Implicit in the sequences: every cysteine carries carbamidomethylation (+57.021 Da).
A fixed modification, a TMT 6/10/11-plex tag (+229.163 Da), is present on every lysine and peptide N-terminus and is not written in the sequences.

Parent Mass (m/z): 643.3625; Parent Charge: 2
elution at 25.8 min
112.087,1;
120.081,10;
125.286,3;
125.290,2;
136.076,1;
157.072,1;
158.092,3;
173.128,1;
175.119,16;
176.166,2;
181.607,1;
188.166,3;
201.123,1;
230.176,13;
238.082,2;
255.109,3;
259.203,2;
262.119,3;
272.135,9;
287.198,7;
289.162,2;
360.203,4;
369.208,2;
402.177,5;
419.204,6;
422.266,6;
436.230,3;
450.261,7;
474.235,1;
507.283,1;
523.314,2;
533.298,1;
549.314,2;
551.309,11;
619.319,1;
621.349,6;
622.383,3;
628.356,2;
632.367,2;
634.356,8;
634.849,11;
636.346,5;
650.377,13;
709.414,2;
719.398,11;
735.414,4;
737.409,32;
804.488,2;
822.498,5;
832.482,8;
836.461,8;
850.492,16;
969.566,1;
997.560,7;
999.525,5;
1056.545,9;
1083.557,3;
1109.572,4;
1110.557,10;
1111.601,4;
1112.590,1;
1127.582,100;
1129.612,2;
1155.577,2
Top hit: GYTVSIFNR
Estimated probability: 0.99
Chemical formula: C56[13C]4H93N14[15N]O16; Calculated monoisotopic mass: 1284.7029 Da; Matched intensity: 47%; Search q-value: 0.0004; Source protein: 6-phosphogluconate dehydrogenase, decarboxylating (gnd, P00350); Protein positions: 26-34; Protein's organism: Escherichia coli; Measured neutral mass: 1284.710 Da
Labelled peaks:
112.087,1 = imm R-17;
120.081,10 = imm F;
125.286,3 = ?;
125.290,2 = ?;
136.076,1 = imm Y;
157.072,1 = ?;
158.092,3 = y1-17;
173.128,1 = internal TV-28;
175.119,16 = y1;
176.166,2 = ?;
181.607,1 = ?;
188.166,3 = ?;
201.123,1 = internal TV;
230.176,13 = ?;
238.082,2 = ?;
255.109,3 = ?;
259.203,2 = ?;
262.119,3 = internal FN;
272.135,9 = y2-17;
287.198,7 = ?;
289.162,2 = y2;
360.203,4 = ?;
369.208,2 = ?;
402.177,5 = ?;
419.204,6 = y3-17;
422.266,6 = ?;
436.230,3 = y3;
450.261,7 = ?;
474.235,1 = ?;
507.283,1 = ?;
523.314,2 = ?;
533.298,1 = ?;
549.314,2 = y4;
551.309,11 = ?;
619.319,1 = y5-17;
621.349,6 = ?;
622.383,3 = ?;
628.356,2 = ?;
632.367,2 = b4-18;
634.356,8 = parent-18^2;
634.849,11 = parent-17^2;
636.346,5 = y5;
650.377,13 = b4;
709.414,2 = ?;
719.398,11 = b5-18;
735.414,4 = y6;
737.409,32 = b5;
804.488,2 = ?;
822.498,5 = a6;
832.482,8 = b6-18;
836.461,8 = y7;
850.492,16 = b6;
969.566,1 = a7;
997.560,7 = b7;
999.525,5 = y8;
1056.545,9 = ?;
1083.557,3 = ?;
1109.572,4 = ?;
1110.557,10 = ?;
1111.601,4 = b8;
1112.590,1 = ?;
1127.582,100 = ?;
1129.612,2 = ?;
1155.577,2 = ?

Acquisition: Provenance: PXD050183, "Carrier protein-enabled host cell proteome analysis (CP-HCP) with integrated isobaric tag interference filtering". The biological material was derived from Escherichia coli. Recorded for this sample: strain: DH5-alpha; material: cell lysate digest; medium: LB broth. Protein digestion was performed with trypsin. The mass spectrometer used was Orbitrap Fusion, with HCD as the fragmentation method.